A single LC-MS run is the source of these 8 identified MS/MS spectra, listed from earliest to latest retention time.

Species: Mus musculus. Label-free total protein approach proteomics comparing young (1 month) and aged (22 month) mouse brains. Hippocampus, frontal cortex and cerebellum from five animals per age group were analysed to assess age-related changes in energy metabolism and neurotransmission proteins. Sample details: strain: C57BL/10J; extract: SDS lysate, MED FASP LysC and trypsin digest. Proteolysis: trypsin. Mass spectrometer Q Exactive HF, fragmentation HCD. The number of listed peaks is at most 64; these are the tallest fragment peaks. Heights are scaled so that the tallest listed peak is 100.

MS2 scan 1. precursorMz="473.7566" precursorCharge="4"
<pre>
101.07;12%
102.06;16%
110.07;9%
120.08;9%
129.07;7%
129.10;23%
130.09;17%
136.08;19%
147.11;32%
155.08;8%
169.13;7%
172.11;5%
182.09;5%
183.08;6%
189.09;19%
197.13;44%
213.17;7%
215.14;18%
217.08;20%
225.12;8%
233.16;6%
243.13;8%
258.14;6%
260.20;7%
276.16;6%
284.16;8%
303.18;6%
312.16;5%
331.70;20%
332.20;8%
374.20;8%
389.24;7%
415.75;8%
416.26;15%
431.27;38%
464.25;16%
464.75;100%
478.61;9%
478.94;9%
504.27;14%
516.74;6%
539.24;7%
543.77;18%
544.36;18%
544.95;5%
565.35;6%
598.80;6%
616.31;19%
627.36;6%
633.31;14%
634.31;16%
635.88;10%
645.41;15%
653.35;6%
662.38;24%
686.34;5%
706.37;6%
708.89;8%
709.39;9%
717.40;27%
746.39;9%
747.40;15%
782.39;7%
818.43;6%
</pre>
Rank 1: ELSEYVRNQQTIGARK, 0.90
Intensity explained: 34% | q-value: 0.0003 | Protein: eIF5-mimic protein 2 (Bzw1, Q9CQC6) | Protein's organism: Mus musculus
Labelled peaks: 101.07 is imm(Q); 102.06 is a1; 129.10 is y1-H2O; 130.09 is y1-NH3; 136.08 is imm(Y); 147.11 is y1; 215.14 is a2; 225.12 is b2-H2O; 243.13 is b2; 312.16 is b3-H2O; 431.27 is y4; 478.61 is y12+++; 478.94 is y12+++ isotope; 544.36 is y5; 627.36 is y11-NH3++; 635.88 is y11++; 645.41 is y6; 708.89 is y12-NH3++; 717.40 is y12++

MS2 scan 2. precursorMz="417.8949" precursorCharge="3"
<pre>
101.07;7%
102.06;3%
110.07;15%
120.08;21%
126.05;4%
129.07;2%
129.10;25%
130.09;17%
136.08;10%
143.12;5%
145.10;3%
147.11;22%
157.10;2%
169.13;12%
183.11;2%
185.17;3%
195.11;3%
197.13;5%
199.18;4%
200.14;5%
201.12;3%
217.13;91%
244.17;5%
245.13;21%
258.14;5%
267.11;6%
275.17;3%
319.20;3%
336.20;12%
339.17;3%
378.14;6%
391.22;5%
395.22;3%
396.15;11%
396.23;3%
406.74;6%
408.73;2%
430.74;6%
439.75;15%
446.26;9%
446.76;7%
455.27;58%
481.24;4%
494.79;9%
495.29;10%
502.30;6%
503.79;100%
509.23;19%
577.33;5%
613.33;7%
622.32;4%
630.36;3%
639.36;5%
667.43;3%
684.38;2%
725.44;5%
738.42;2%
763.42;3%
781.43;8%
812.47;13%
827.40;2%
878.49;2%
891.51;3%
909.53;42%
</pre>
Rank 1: HEEILQNLQK, 0.99
Intensity explained: 23% | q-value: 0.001 | Protein: CAP-Gly domain-containing linker protein 1 (Clip1, Q922J3) | Protein's organism: Mus musculus
Labelled peaks: 101.07 is imm(Q); 102.06 is imm(E); 110.07 is imm(H); 129.10 is y1-H2O; 130.09 is y1-NH3; 147.11 is y1; 258.14 is y2-NH3; 267.11 is b2; 275.17 is y2; 378.14 is b3-H2O; 396.15 is b3; 481.24 is a4; 502.30 is y4; 509.23 is b4; 613.33 is y5-NH3; 622.32 is b5; 630.36 is y5

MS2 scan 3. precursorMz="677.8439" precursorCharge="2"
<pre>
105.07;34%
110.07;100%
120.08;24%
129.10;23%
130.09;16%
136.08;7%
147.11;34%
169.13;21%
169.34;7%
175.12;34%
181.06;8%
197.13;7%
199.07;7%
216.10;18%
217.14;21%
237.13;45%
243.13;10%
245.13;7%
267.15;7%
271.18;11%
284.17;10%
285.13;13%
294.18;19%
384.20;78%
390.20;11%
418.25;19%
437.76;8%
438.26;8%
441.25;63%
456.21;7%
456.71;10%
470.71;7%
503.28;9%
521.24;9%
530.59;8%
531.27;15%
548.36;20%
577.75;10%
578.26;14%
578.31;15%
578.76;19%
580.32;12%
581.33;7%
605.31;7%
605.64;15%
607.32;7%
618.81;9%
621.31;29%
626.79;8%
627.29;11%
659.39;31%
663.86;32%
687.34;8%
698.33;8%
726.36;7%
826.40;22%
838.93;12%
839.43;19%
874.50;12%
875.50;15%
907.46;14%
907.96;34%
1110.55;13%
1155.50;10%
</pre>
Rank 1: IMGNLGAADIDHK, 0.90
Intensity explained: 21% | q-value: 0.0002 | Protein: Splicing factor 3B subunit 1 (Sf3b1, Q99NB9) | Protein's organism: Mus musculus
Labelled peaks: 110.07 is imm(H); 129.10 is y1-H2O; 130.09 is y1-NH3; 147.11 is y1; 217.14 is a2; 245.13 is b2; 284.17 is y2; 826.40 is y8; 1110.55 is y11

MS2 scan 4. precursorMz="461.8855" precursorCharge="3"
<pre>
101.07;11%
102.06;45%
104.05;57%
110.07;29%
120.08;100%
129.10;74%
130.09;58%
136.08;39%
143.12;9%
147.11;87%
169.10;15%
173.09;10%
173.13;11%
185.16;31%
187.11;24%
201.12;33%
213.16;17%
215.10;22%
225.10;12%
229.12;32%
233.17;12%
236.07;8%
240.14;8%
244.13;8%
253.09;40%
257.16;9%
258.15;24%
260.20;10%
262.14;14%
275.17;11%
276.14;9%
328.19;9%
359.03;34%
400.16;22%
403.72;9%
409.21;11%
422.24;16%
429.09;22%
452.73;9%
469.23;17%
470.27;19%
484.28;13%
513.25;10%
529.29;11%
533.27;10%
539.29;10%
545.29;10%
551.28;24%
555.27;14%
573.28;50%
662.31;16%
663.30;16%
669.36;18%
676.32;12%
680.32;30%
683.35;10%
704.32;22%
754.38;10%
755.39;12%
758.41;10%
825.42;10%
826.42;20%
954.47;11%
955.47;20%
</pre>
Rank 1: ERLACMEEFQK, 0.99
Intensity explained: 49% | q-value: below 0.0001 | Protein: Cytoskeleton-associated protein 5 (Ckap5, A2AGT5) | Protein's organism: Mus musculus
Labelled peaks: 101.07 is imm(Q); 102.06 is a1; 104.05 is imm(M); 120.08 is imm(F); 129.10 is y1-H2O; 130.09 is y1-NH3; 147.11 is y1; 257.16 is y2-H2O; 258.15 is y2-NH3; 275.17 is y2; 276.14 is internal FQ; 422.24 is y3; 470.27 is b4; 533.27 is y4-H2O; 551.28 is y4; 555.27 is b5-H2O; 573.28 is b5; 662.31 is y5-H2O; 663.30 is y5-NH3; 676.32 is a6; 704.32 is b6
Probably mixed in: VDLVEAAEAHAQK, 3+, precursor 460.91. Ions: 215.10 is b2; 328.19 is b3; 683.35 is y6; 754.38 is y7; 825.42 is y8; 954.47 is y9

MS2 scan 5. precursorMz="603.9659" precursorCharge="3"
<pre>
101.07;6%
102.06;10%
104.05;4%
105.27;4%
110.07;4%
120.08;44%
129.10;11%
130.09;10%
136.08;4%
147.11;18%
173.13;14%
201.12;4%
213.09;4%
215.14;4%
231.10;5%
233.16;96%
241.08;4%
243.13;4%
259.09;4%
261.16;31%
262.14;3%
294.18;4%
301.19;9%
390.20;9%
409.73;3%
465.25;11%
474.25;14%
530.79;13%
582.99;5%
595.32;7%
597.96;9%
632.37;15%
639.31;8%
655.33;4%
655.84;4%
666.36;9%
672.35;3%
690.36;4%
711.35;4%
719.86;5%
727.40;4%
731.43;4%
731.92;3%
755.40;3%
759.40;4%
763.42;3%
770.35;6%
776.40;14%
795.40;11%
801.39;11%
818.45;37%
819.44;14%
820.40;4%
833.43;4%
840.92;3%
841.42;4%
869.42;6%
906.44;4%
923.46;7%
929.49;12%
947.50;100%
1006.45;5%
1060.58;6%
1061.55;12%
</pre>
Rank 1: EEIERMVQEAERYK, 0.99
Intensity explained: 26% | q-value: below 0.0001
Labelled peaks: 101.07 is imm(Q); 102.06 is a1; 104.05 is imm(M); 129.10 is y1-H2O; 130.09 is y1-NH3; 136.08 is imm(Y); 147.11 is y1; 231.10 is a2; 241.08 is b2-H2O; 259.09 is b2; 595.32 is y4; 597.96 is p-H2O+++; 639.31 is b5-H2O; 655.33 is y10++; 655.84 is y10++ isotope; 666.36 is y5; 711.35 is y11-NH3++; 719.86 is y11++; 770.35 is b6-H2O; 776.40 is y12++; 795.40 is y6; 840.92 is y13++; 841.42 is y13++ isotope; 869.42 is b7-H2O; 906.44 is y7-NH3; 923.46 is y7

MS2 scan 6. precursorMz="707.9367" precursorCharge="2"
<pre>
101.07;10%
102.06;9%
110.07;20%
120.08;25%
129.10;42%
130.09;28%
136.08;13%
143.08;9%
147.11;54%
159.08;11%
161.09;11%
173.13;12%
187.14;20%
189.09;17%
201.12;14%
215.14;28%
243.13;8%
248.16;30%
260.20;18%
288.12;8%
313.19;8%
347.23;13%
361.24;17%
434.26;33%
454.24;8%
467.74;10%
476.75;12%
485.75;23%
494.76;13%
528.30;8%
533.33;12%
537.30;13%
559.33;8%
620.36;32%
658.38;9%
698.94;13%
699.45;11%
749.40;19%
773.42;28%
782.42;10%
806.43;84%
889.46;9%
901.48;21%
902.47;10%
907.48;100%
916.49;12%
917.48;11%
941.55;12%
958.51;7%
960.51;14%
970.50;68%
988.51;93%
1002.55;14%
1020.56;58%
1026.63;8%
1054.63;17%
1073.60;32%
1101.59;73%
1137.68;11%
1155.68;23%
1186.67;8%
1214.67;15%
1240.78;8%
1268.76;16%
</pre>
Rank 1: ELLNRTITITLK, 0.90
Intensity explained: 22% | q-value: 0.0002 | Protein: Synaptojanin-1 (Synj1, Q8CHC4) | Protein's organism: Mus musculus
Labelled peaks: 102.06 is a1; 129.10 is y1-H2O; 130.09 is y1-NH3; 147.11 is y1; 215.14 is a2; 243.13 is b2; 260.20 is y2; 361.24 is y3; 698.94 is p-H2O++; 941.55 is b8; 1026.63 is a9; 1054.63 is b9; 1137.68 is b10-H2O; 1155.68 is b10; 1268.76 is b11
Probably mixed in: STTLRVDQSILTGESVSVTK, 3+, precursor 707.72. Ions: 189.09 is b2; 248.16 is y2; 347.23 is y3; 434.26 is y4; 533.33 is y5; 620.36 is y6; 749.40 is y7; 773.42 is b7; 806.43 is y8; 901.48 is b8; 907.48 is y9; 988.51 is b9; 1020.56 is y10; 1101.59 is b10; 1214.67 is b11

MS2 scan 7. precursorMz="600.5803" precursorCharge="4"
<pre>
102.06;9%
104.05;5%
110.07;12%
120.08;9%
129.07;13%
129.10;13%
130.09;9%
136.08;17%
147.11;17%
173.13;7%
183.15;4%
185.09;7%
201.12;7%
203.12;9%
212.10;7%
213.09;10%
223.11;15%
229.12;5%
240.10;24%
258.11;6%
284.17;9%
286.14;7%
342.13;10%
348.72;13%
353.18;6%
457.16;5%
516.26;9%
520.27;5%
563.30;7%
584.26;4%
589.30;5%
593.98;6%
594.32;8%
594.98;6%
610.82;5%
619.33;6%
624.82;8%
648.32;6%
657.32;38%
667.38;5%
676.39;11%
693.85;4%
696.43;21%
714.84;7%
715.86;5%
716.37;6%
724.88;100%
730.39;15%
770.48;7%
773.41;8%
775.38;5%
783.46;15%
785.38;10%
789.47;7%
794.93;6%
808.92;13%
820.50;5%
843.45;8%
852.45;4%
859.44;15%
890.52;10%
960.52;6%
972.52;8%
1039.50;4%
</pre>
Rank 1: SLSEQRRYSLIDPASPPELLK, 0.90
Intensity explained: 40% | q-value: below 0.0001
Labelled peaks: 102.06 is imm(E); 129.10 is y1-H2O; 130.09 is y1-NH3; 136.08 is imm(Y); 147.11 is y1; 173.13 is a2; 201.12 is b2; 348.72 is y6++; 353.18 is internal PASP; 610.82 is b10++; 696.43 is y6; 716.37 is b12-NH3++; 724.88 is b12++; 773.41 is b13++; 783.46 is y7; 808.92 is b14++; 852.45 is b15++

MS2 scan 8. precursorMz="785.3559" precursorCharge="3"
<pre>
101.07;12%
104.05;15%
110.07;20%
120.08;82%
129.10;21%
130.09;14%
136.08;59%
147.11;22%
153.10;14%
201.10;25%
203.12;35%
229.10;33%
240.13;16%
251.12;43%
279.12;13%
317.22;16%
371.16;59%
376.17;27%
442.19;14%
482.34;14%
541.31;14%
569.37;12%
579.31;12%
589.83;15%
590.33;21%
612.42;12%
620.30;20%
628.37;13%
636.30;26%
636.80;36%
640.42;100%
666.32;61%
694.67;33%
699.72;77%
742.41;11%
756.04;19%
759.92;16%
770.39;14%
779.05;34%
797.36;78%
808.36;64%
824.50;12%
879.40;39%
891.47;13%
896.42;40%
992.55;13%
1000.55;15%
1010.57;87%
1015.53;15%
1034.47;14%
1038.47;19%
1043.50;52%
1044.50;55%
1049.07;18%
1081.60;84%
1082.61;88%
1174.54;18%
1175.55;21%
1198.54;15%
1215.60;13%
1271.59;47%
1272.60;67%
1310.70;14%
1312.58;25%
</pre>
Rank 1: FMCEVRVEGFNYAGMGNSTNK, 0.90
Intensity explained: 24% | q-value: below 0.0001 | Protein: ATP-dependent RNA helicase A (Dhx9, O70133) | Protein's organism: Mus musculus
Labelled peaks: 104.05 is imm(M); 120.08 is imm(F); 129.10 is y1-H2O; 130.09 is y1-NH3; 136.08 is imm(Y); 147.11 is y1; 251.12 is a2; 279.12 is b2; 376.17 is y7++; 620.30 is y6; 808.36 is y8; 879.40 is y9; 1038.47 is y19++; 1198.54 is b10; 1312.58 is b11